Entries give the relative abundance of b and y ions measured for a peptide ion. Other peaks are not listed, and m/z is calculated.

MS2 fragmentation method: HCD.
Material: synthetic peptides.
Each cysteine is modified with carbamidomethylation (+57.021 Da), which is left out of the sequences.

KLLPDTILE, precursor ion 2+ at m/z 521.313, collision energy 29
BEGIN PEAKS
148.060 = 55 "y(1)"
242.186 = 2 "b(2)"
261.145 = 63 "y(2)"
334.703 = 2 "b(6)++"
355.270 = 26 "b(3)"
374.229 = 1 "y(3)"
391.245 = 3 "b(7)++"
447.787 = 2 "b(8)++"
452.323 = 1 "b(4)"
475.276 = 1 "y(4)"
567.350 = 3 "b(5)"
668.398 = 31 "b(6)"
687.356 = 17 "y(6)"
781.482 = 100 "b(7)"
800.440 = 2 "y(7)"
894.566 = 28 "b(8)"
END PEAKS

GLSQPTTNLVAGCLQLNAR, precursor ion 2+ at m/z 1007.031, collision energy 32
BEGIN PEAKS
171.113 = 28 "b(2)"
175.119 = 7 "y(1)"
246.156 = 4 "y(2)"
258.145 = 6 "b(3)"
360.199 = 9 "y(3)"
386.203 = 5 "b(4)"
473.283 = 11 "y(4)"
483.256 = 1 "b(5)"
584.304 = 3 "b(6)"
601.342 = 10 "y(5)"
714.426 = 8 "y(6)"
814.433 = 12 "y(15)++"
874.456 = 9 "y(7)"
912.479 = 2 "b(9)"
931.478 = 52 "y(8)"
1002.515 = 100 "y(9)"
1011.547 = 1 "b(10)"
1101.583 = 65 "y(10)"
1214.667 = 24 "y(11)"
1328.710 = 26 "y(12)"
1412.720 = 1 "b(14)"
1429.758 = 18 "y(13)"
1530.806 = 11 "y(14)"
1540.779 = 2 "b(15)"
1627.858 = 57 "y(15)"
END PEAKS

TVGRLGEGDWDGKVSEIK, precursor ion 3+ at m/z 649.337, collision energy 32
BEGIN PEAKS
147.113 = 52 "y(1)"
201.123 = 30 "b(2)"
258.145 = 2 "b(3)"
260.197 = 69 "y(2)"
352.221 = 2 "y(6)++"
380.732 = 28 "y(7)++"
389.239 = 2 "y(3)"
414.246 = 10 "b(4)"
438.245 = 15 "y(8)++"
443.225 = 5 "b(9)++"
476.271 = 24 "y(4)"
527.330 = 5 "b(5)"
531.285 = 31 "y(9)++"
536.265 = 5 "b(10)++"
575.340 = 34 "y(5)"
584.352 = 4 "b(6)"
588.798 = 4 "y(10)++"
593.778 = 3 "b(11)++"
617.309 = 23 "y(11)++"
622.289 = 5 "b(12)++"
686.336 = 13 "b(13)++"
703.435 = 7 "y(6)"
710.341 = 2 "y(13)++"
713.394 = 21 "b(7)"
735.870 = 20 "b(14)++"
760.456 = 39 "y(7)"
766.883 = 4 "y(14)++"
770.416 = 19 "b(8)"
779.386 = 15 "b(15)++"
843.908 = 28 "b(16)++"
873.444 = 49 "y(16)++"
875.483 = 36 "y(8)"
885.442 = 100 "b(9)"
900.450 = 6 "b(17)++"
922.979 = 7 "y(17)++"
1061.563 = 6 "y(9)"
1071.522 = 10 "b(10)"
1186.549 = 26 "b(11)"
1243.570 = 13 "b(12)"
1371.665 = 3 "b(13)"
END PEAKS

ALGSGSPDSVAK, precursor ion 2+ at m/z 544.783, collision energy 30
BEGIN PEAKS
147.113 = 18 "y(1)"
185.128 = 42 "b(2)"
242.150 = 9 "b(3)"
329.182 = 4 "b(4)"
386.203 = 4 "b(5)"
404.250 = 3 "y(4)"
509.264 = 3 "y(11)++"
616.330 = 29 "y(6)"
703.362 = 13 "y(7)"
760.384 = 24 "y(8)"
847.416 = 16 "y(9)"
904.437 = 100 "y(10)"
END PEAKS

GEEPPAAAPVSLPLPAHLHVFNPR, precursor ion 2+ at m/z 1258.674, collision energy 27
BEGIN PEAKS
175.119 = 5 "y(1)"
187.071 = 4 "b(2)"
272.172 = 13 "y(2)"
386.215 = 8 "y(3)"
413.167 = 2 "b(4)"
533.283 = 11 "y(4)"
581.257 = 4 "b(6)"
632.352 = 7 "y(5)"
652.294 = 22 "b(7)"
699.394 = 3 "y(12)++"
723.331 = 59 "b(8)"
769.410 = 16 "y(6)"
882.494 = 6 "y(7)"
897.512 = 35 "y(16)++"
919.452 = 6 "b(10)"
933.031 = 17 "y(17)++"
968.549 = 6 "y(18)++"
1006.484 = 4 "b(11)"
1019.553 = 7 "y(8)"
1052.594 = 3 "y(20)++"
1101.121 = 100 "y(21)++"
1119.568 = 19 "b(12)"
1187.643 = 26 "y(10)"
1230.163 = 3 "y(23)++"
1329.705 = 6 "b(14)"
1397.780 = 50 "y(12)"
1510.864 = 6 "y(13)"
1597.896 = 7 "y(14)"
1634.854 = 3 "b(17)"
1747.938 = 2 "b(18)"
1794.017 = 32 "y(16)"
1865.054 = 10 "y(17)"
1884.997 = 3 "b(19)"
1936.092 = 3 "y(18)"
END PEAKS

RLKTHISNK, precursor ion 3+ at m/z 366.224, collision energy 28
BEGIN PEAKS
147.113 = 94 "y(1)"
261.156 = 24 "y(2)"
299.669 = 30 "y(5)++"
318.701 = 100 "b(5)++"
348.188 = 43 "y(3)"
375.243 = 51 "b(6)++"
398.287 = 28 "b(3)"
461.272 = 39 "y(4)"
475.780 = 27 "b(8)++"
636.394 = 30 "b(5)"
END PEAKS

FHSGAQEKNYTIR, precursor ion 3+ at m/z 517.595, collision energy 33
BEGIN PEAKS
175.119 = 28 "y(1)"
285.135 = 53 "b(2)"
372.167 = 6 "b(3)"
389.251 = 11 "y(3)"
397.730 = 4 "y(6)++"
500.236 = 13 "b(9)++"
552.314 = 16 "y(4)"
561.799 = 10 "y(9)++"
590.309 = 13 "y(10)++"
628.284 = 13 "b(6)"
633.826 = 100 "y(11)++"
666.357 = 40 "y(5)"
702.355 = 12 "y(12)++"
757.326 = 7 "b(7)"
794.452 = 10 "y(6)"
923.495 = 6 "y(7)"
END PEAKS

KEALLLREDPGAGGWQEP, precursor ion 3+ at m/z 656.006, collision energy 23
BEGIN PEAKS
116.071 = 70 "y(1)"
245.113 = 9 "y(2)"
373.172 = 3 "y(3)"
534.806 = 11 "b(9)++"
611.843 = 5 "b(11)++"
647.362 = 21 "b(12)++"
675.872 = 6 "b(13)++"
704.383 = 40 "b(14)++"
706.334 = 11 "y(13)++"
797.423 = 46 "b(15)++"
861.452 = 70 "b(16)++"
919.458 = 7 "y(17)++"
925.973 = 100 "b(17)++"
1068.605 = 7 "b(9)"
END PEAKS

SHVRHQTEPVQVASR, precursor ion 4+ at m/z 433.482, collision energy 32
BEGIN PEAKS
175.119 = 28 "y(1)"
225.098 = 19 "b(2)"
262.151 = 18 "y(2)"
333.188 = 57 "y(3)"
358.181 = 20 "b(9)+++"
423.720 = 10 "b(7)++"
432.257 = 79 "y(4)"
488.241 = 95 "b(8)++"
536.768 = 100 "b(9)++"
560.315 = 35 "y(5)"
586.302 = 37 "b(10)++"
650.331 = 21 "b(11)++"
END PEAKS

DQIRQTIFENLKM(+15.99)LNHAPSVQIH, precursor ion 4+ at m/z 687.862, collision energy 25
BEGIN PEAKS
156.077 = 31 "y(1)"
244.093 = 2 "b(2)"
269.161 = 4 "y(2)"
340.690 = 11 "y(6)++"
371.696 = 4 "b(6)++"
376.208 = 4 "y(7)++"
397.219 = 2 "y(3)"
428.238 = 3 "b(7)++"
444.738 = 4 "y(8)++"
501.772 = 3 "b(8)++"
539.956 = 3 "y(14)+++"
566.293 = 4 "b(9)++"
582.970 = 2 "y(15)+++"
582.978 = 2 "b(14)+++"
583.320 = 3 "y(5)"
623.315 = 3 "b(10)++"
631.993 = 2 "y(16)+++"
666.679 = 52 "b(16)+++"
669.688 = 5 "y(17)+++"
679.857 = 4 "b(11)++"
680.373 = 86 "y(6)"
690.358 = 100 "b(17)+++"
695.867 = 4 "y(12)++"
742.384 = 4 "b(6)"
751.410 = 7 "y(7)"
809.430 = 5 "y(14)++"
827.429 = 10 "b(21)+++"
835.785 = 3 "y(21)+++"
855.468 = 6 "b(7)"
865.123 = 9 "b(22)+++"
873.951 = 5 "y(15)++"
873.964 = 5 "b(14)++"
930.985 = 9 "b(15)++"
947.486 = 6 "y(16)++"
999.515 = 3 "b(16)++"
1035.033 = 4 "b(17)++"
END PEAKS

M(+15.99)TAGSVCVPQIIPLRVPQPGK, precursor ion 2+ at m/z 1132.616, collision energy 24
BEGIN PEAKS
301.187 = 37 "y(3)"
526.298 = 40 "y(5)"
822.348 = 30 "b(8)"
973.056 = 13 "y(18)++"
982.526 = 15 "b(18)++"
991.605 = 84 "y(9)"
1008.575 = 11 "y(19)++"
1104.689 = 20 "y(10)"
1160.544 = 15 "b(11)"
1273.628 = 34 "b(12)"
1442.884 = 100 "y(13)"
1701.983 = 18 "y(15)"
1738.934 = 19 "b(16)"
1964.046 = 12 "b(18)"
END PEAKS

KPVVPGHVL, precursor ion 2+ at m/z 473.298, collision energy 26
BEGIN PEAKS
132.102 = 1 "y(1)"
226.155 = 7 "b(2)"
231.170 = 14 "y(2)"
261.655 = 1 "y(5)++"
325.223 = 6 "b(3)"
358.216 = 100 "b(7)++"
368.229 = 3 "y(3)"
407.750 = 66 "b(8)++"
409.250 = 34 "y(8)++"
424.292 = 19 "b(4)"
425.251 = 1 "y(4)"
521.345 = 1 "b(5)"
522.303 = 53 "y(5)"
578.366 = 8 "b(6)"
621.372 = 13 "y(6)"
715.425 = 26 "b(7)"
720.440 = 5 "y(7)"
814.493 = 1 "b(8)"
817.493 = 20 "y(8)"
END PEAKS